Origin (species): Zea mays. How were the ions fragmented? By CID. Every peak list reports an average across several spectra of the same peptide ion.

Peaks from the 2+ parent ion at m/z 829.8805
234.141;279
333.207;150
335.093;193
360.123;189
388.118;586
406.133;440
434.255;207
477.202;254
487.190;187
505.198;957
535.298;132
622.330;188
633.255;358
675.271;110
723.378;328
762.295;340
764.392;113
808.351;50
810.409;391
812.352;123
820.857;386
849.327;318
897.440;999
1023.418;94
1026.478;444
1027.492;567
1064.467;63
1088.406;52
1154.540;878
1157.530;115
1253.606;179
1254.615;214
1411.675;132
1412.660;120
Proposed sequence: SC[Carbamidomethyl]SAVQESSTSTTVSK
ID confidence: firm, 99%
Mods: carbamidomethylation on C2
Molecular formula: C64H111N19O30S
Theoretical neutral mass: 1657.7465 Da
Order taken from the database: S1-C2, S15-K16
Matched peaks:
y2 234.141
y3 333.207
b3 335.093
b4-H2O 388.118
b4 406.133
y4 434.255
a5 477.202
b5-H2O 487.190
b5 505.198
y5 535.298
y6 622.330
b6 633.255
y7 723.378
b7 762.295
y8 810.409
precursor-H2O²⁺ 820.857
b8 849.327
y9 897.440
y10 1026.478
y10 isotope 1027.492
y11 1154.540
y12 1253.606
y12 isotope 1254.615
y14 1411.675
y14 isotope 1412.660